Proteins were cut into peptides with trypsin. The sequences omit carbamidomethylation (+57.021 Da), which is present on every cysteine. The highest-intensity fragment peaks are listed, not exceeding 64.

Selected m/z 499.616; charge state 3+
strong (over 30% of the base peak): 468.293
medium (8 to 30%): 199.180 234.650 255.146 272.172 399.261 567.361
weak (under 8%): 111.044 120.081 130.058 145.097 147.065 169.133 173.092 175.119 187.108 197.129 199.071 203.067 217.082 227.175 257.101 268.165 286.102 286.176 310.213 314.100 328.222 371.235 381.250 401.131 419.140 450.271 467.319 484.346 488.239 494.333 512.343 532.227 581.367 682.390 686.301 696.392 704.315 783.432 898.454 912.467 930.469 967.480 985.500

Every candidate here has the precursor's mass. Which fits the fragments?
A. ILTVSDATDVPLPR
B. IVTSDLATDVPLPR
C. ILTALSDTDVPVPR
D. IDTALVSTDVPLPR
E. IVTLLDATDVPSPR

Answer C: ILTALSDTDVPVPR. Ion types: b and y; matched: 6 for A, 4 for B, 15 for C, 4 for D and 2 for E.

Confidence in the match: near certain
Annotated peaks: int(TA-CO) 145.10 | int(VP-CO) 169.13 | int(TA) 173.09 | y1 175.12 | int(VP) 197.13 | int(DT-H2O) 199.07 | a2 199.18 | int(SD) 203.07 | int(DT) 217.08 | b2 227.18 | y4++ 234.65 | y2-NH3 255.15 | int(LTA-H2O) 268.17 | y2 272.17 | int(LTA) 286.18 | b3-H2O 310.21 | b3 328.22 | y3 371.24 | b4-H2O 381.25 | b4 399.26 | int(SDTD) 419.14 | y4 468.29 | a5 484.35 | b5-H2O 494.33 | b5 512.34 | y5 567.36 | b6-H2O 581.37 | y6 682.39 | b7-H2O 696.39 | y7 783.43 | y8 898.45 | b9-H2O 912.47 | b9 930.47 | y9-H2O 967.48 | y9 985.50